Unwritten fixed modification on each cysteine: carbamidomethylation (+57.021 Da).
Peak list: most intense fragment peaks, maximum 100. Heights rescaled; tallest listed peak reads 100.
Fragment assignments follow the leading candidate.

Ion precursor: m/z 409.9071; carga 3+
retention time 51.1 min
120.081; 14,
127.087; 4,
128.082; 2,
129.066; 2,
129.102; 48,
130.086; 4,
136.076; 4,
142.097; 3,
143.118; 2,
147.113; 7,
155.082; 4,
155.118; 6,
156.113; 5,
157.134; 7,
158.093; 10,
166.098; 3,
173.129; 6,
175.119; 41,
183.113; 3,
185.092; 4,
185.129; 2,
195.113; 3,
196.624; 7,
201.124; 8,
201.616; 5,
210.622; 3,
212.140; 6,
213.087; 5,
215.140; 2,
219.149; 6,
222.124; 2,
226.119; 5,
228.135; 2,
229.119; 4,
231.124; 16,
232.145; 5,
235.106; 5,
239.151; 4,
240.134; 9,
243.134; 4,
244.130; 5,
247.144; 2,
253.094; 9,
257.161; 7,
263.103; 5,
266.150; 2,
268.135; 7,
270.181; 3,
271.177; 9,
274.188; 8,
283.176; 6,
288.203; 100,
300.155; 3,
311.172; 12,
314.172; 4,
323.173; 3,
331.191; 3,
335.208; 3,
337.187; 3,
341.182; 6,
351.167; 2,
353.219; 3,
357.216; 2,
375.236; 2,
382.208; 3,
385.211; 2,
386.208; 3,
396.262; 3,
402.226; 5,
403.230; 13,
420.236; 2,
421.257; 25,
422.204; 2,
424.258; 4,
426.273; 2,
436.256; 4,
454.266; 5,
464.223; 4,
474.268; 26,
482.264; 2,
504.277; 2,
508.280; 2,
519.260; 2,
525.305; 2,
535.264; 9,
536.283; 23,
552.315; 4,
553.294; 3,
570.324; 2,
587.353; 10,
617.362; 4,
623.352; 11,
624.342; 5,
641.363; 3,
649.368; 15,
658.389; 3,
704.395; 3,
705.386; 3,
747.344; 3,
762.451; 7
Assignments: 175.119: y1 +R, 288.203: y2 +L, 403.230: y3 +D, 474.268: y4 +A, 587.353: y5 +I, 658.389: y6 +A, 257.161: b2 +QK, 570.324: b5 +IEA, 641.363: b6 +A, 158.093: y1-NH3, 271.177: y2-NH3, 239.151: b2-H2O, 240.134: b2-NH3, 120.081: b2-H2O²⁺, 353.219: b3-NH3, 482.264: b4-NH3, 552.315: b5-H2O, 553.294: b5-NH3, 623.352: b6-H2O, 624.342: b6-NH3, 300.155: internal IAD, 314.172: internal IEA, 385.211: internal IEAA
First choice: QKIEAAIADLR
P(correct): 0.99
Formula: C53H94N16O17
Precursor error: +1.0 ppm
Explained intensity: 40%
Bond coverage: 7 of 10
Protein: Chaperone protein DnaK (dnaK, Q73Q16)
Location: 557-567
Organism: Treponema denticola
Measured neutral mass: 1226.699 Da

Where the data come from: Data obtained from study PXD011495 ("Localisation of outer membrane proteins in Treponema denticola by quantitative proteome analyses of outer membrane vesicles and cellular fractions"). This sample is of Treponema denticola ATCC 35405 origin. The sample: strain: ATCC 35405. Cleavage enzyme: trypsin. Fragment spectra were generated by HCD and measured on Q Exactive.